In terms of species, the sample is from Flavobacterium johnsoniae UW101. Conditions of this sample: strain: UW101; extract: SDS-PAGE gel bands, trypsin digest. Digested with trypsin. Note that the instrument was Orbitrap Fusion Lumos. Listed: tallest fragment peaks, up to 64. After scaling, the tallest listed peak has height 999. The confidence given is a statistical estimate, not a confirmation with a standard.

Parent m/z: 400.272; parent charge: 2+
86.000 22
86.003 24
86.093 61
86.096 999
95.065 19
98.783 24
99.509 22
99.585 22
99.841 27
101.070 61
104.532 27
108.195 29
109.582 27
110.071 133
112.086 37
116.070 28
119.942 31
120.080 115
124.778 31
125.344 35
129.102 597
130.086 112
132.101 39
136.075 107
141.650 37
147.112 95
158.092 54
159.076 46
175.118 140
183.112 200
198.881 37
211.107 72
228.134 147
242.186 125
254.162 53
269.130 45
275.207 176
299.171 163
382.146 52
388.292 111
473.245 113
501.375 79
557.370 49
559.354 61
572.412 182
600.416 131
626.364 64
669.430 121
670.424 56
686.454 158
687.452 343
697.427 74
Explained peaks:
L/I immonium: 86.096
y1-18: 129.102
y5: 572.412
y2: 275.207
b3: 299.171
y6: 686.454
b2: 228.134
internal LK: 242.186
y6-17: 669.430
y1-17: 130.086
y3: 388.292
y1: 147.112
y4: 501.375
b2-17: 211.107
Interpretation: LNALLKK (very high, 99%)
Mods: none
Molecular formula: C37H70N10O9
Calculated mass: 798.5327 Da
Intensity explained: 56%
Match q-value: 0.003
Protein: DNA repair protein RecN (Fjoh_3465, A5FE92)
Residues: 172-178
Observed mass: 798.529 Da
Residues whose order the peaks leave open: none